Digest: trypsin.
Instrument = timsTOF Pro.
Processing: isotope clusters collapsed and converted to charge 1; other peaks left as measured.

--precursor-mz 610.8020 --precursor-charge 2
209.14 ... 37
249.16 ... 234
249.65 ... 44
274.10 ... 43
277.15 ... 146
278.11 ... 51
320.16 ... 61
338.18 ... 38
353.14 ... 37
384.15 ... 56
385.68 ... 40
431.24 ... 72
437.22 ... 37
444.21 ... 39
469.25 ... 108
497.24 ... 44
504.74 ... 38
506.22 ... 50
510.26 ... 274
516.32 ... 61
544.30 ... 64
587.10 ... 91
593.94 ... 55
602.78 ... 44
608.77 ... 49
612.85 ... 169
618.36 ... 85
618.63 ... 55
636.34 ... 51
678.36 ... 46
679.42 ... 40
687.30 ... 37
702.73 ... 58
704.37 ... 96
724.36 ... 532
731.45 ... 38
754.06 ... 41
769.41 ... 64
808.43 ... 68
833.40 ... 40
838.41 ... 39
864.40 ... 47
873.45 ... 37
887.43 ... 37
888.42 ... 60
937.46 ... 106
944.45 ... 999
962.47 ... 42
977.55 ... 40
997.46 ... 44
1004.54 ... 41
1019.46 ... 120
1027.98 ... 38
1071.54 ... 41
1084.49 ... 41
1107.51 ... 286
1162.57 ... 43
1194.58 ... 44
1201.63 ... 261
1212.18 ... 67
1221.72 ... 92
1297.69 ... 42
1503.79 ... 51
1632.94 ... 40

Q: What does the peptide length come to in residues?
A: It contains 10 residues.

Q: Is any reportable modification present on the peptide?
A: No, none to report.

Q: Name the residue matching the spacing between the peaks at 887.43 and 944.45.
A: They sit 57.02 apart, and that matches glycine (G) (residue mass 57.02).

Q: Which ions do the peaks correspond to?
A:
* 249.16 = a2
* 277.15 = b2
* 320.16 = int(GYV)
* 338.18 = y2
* 384.15 = int(YGY)
* 444.21 = y7++
* 469.25 = a4
* 497.24 = b4
* 510.26 = y4
* 724.36 = y6
* 887.43 = y7
* 944.45 = y8
* 1107.51 = y9

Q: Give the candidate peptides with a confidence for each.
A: IYGYVDATYR, 99%

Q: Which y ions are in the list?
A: y2, y4, y6, y7, y8 and y9.

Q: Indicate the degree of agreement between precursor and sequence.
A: The computed m/z is 610.8009; the error is therefore +1.7 ppm.

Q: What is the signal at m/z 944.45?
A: The identity of the m/z 944.45 peak is y8: the last 8 residues (GYVDATYR), charge 1+.